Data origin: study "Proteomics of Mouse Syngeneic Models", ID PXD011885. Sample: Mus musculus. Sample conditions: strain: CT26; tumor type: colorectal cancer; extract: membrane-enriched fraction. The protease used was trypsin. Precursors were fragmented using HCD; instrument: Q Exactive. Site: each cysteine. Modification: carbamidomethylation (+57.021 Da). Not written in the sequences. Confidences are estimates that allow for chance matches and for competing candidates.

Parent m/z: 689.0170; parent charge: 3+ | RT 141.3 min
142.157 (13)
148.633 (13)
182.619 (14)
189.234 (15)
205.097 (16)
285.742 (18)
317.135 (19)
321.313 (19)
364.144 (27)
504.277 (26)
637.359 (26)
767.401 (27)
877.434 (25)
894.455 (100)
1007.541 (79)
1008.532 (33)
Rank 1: SDLEANVDTLIQETEFLK
Chance of being right: 60%
Not ruled out: n/a
Precursor neutral mass: 2064.029 Da
Fragment ions: y8++ (504.277), y5 (637.359), y7-NH3 (877.434), y7 (894.455), y8 (1007.541)